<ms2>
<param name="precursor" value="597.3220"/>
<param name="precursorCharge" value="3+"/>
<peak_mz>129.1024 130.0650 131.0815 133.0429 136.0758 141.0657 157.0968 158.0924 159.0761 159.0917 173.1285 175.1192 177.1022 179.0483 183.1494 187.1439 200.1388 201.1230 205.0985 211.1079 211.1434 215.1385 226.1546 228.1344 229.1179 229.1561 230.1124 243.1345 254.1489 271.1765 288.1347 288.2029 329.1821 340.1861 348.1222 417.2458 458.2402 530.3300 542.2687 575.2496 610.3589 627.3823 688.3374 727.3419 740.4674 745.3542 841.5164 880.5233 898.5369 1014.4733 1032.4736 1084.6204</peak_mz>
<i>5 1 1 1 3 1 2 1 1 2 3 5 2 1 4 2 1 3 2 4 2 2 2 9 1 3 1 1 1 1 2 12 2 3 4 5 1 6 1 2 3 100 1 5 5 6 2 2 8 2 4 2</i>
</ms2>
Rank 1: VQTMDLGFGTIPLEIR - confident
Mass error: -0.1 ppm | Matched intensity: 88% | Cleavages seen: 13 of 15 | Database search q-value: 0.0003 | Neutral mass: 1788.944 Da | Order not shown by the fragments: V1-Q2, M4-D5
Peak identities:
627.3823 → y5
288.2029 → y2
228.1344 → b2
898.5369 → y8
745.3542 → b7
530.3300 → y4
727.3419 → b7-H2O
740.4674 → y6
175.1192 → y1
417.2458 → y3
348.1222 → internal TMD
1032.4736 → b10-H2O
211.1079 → b2-NH3
183.1494 → internal IP-CO
201.1230 → internal DL-CO
340.1861 → internal PLE
610.3589 → y5-NH3
205.0985 → internal GF
211.1434 → internal IP
1084.6204 → y10-H2O
329.1821 → b3
841.5164 → y7
575.2496 → b5
187.1439 → internal TI-CO
177.1022 → internal GF-CO
880.5233 → y8-H2O
215.1385 → internal TI
688.3374 → b6
159.0761 → internal GT
141.0657 → internal GT-H2O
230.1124 → internal QT
200.1388 → a2
229.1179 → internal DL
243.1345 → internal LE
271.1765 → y2-NH3
158.0924 → y1-NH3
131.0815 → internal GT-CO

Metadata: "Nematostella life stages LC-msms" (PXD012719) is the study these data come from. Taxonomy: Nematostella vectensis. Digest: trypsin. MS used: Q Exactive. Charge deconvolution was applied to those fragments whose charge was readable.